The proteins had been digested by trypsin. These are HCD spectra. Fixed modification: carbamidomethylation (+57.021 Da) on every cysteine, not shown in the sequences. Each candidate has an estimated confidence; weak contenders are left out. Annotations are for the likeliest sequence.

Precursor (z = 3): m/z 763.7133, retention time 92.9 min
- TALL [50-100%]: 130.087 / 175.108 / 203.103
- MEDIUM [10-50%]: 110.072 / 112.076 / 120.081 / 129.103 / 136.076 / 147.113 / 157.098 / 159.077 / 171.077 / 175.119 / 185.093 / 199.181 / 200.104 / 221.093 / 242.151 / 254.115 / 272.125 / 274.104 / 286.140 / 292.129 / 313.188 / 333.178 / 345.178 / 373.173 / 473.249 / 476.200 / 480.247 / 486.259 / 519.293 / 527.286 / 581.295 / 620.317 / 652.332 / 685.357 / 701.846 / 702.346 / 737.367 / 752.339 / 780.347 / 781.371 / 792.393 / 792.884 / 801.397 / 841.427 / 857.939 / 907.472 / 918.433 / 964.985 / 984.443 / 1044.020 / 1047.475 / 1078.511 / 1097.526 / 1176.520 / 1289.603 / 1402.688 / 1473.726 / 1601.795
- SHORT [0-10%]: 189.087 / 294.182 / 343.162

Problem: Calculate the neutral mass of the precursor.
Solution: Take the m/z, subtract 1.00728, multiply what remains by 3, and you get 2288.118 Da.

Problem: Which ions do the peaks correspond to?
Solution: {"147.113": "y1 +K", "333.178": "y3 +GE", "480.247": "y4 +F", "581.295": "y5 +T", "652.332": "y6 +A", "781.371": "y7 +E", "918.433": "y8 +H", "1047.475": "y9 +E", "1176.520": "y10 +E", "1289.603": "y11 +L", "1402.688": "y12 +L", "701.846": "y12++", "1473.726": "y13 +A", "737.367": "y13++", "1601.795": "y14 +Q", "801.397": "y14++", "857.939": "y15++ +I", "907.472": "y16++ +V", "964.985": "y17++ +D", "1044.020": "y19++ +SA", "203.103": "b2 +TT", "476.200": "b5 +SAD", "129.103": "y1-H2O", "130.087": "y1-NH3", "792.393": "y14-H2O++", "792.884": "y14-NH3++", "185.093": "b2-H2O", "272.125": "b3-H2O", "343.162": "b4-H2O", "175.108": "a2", "159.077": "int. SA", "171.077": "int. TS-H2O", "189.087": "int. TS", "200.104": "int. QA", "242.151": "int. IQ", "274.104": "int. SAD", "286.140": "int. ADV", "313.188": "int. IQA", "373.173": "int. SADV", "110.072": "immonium H", "120.081": "immonium F", "702.346": "y12++ isotope"}

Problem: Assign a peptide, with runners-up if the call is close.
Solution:
* TTSADVIQALLEEHEATFGEK, probability 0.99

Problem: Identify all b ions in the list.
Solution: b2 and b5.

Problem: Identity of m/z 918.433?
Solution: m/z 918.433 corresponds to y8, i.e. the last 8 residues (HEATFGEK), charge 1+.